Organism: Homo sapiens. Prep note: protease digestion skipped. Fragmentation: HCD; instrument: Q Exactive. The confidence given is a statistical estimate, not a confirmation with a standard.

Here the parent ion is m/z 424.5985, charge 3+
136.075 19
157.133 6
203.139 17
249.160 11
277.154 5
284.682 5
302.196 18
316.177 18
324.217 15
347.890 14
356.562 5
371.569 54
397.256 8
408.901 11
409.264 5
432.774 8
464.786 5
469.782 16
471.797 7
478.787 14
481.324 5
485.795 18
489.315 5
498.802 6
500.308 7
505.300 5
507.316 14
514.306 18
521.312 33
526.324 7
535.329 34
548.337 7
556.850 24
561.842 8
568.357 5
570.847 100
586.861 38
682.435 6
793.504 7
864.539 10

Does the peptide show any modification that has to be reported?
No.

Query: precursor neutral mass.
Result 1270.774 Da; calc: (m/z − 1.00728) × 3.

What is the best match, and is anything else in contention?
VPRKSPKYLAL (0.99)

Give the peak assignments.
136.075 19 Imm-Y
157.133 6 ?
203.139 17 y2
249.160 11 int. YL-CO
277.154 5 int. YL
284.682 5 b5++
302.196 18 ?
316.177 18 ?
324.217 15 ?
347.890 14 ?
356.562 5 ?
371.569 54 ?
397.256 8 b7++
408.901 11 ?
409.264 5 ?
432.774 8 ?
464.786 5 ?
469.782 16 b8-H2O++
471.797 7 ?
478.787 14 b8++
481.324 5 b4
485.795 18 ?
489.315 5 ?
498.802 6 ?
500.308 7 ?
505.300 5 ?
507.316 14 ?
514.306 18 ?
521.312 33 ?
526.324 7 b9-H2O++
535.329 34 b9++
548.337 7 ?
556.850 24 ?
561.842 8 b10-H2O++
568.357 5 b5
570.847 100 b10++
586.861 38 y10++
682.435 6 ?
793.504 7 b7
864.539 10 ?